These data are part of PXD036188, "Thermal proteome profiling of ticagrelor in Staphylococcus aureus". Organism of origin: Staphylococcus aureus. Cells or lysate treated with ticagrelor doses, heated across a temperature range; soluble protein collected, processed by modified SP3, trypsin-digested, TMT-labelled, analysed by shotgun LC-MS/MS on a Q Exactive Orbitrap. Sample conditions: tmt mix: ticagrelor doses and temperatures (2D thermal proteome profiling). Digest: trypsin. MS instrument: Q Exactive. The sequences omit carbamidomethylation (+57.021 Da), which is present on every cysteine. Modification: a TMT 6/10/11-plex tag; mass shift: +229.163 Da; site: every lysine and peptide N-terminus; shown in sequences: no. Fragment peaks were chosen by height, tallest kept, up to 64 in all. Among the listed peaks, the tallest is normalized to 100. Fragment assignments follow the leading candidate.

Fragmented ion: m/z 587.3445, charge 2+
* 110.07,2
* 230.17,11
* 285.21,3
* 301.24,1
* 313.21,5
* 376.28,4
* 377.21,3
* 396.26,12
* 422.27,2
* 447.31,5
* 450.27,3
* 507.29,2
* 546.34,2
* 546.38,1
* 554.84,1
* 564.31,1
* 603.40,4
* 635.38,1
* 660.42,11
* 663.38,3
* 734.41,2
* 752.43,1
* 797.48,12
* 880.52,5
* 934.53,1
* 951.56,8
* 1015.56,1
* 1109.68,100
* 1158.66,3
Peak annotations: 110.07 imm H | 230.17 cleaved tag | 376.28 y1 | 377.21 b1 | 447.31 y2 | 450.27 b2-CH4SO | 507.29 b3-CH4SO | 546.38 y3 | 564.31 b4-CH4SO | 603.40 y4 | 660.42 y5 | 663.38 b5-CH4SO | 734.41 b6-CH4SO | 797.48 y6
Best match: M[+15.9949]HGGVAK
Estimated probability: 0.99
Bond coverage: 6 of 6
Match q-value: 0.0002
Protein's organism: Staphylococcus aureus
Precursor neutral mass: 1172.674 Da